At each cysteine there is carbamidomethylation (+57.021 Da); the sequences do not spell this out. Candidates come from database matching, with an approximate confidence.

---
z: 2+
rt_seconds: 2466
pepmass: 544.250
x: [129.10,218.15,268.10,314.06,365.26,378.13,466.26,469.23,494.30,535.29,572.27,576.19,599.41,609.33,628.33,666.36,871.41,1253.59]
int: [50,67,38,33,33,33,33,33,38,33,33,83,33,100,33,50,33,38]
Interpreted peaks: 218.15 y2 +AK, 494.30 y4 +YL, 609.33 y5 +D, 871.41 y7 +DF, 129.10 y1-H2O, 576.19 b5-H2O, 378.13 DFD internal
Call: ESDFDYLAK - very high
Modified residues: none
Intensity explained: 51%
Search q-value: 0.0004
Protein match: Non-peptidase homolog YmxG (ymxG, O25371)
Protein's organism: Helicobacter pylori
Observed mass: 1086.485 Da
Stretches of unproven order: E1-S2, D3-F4, Y6-L7, A8-K9

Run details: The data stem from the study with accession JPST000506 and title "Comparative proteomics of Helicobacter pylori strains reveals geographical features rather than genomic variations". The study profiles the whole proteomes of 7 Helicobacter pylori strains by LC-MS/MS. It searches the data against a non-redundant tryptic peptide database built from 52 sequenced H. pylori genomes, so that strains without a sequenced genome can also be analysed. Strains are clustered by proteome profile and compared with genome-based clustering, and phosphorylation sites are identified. Proteins were cut into peptides with trypsin.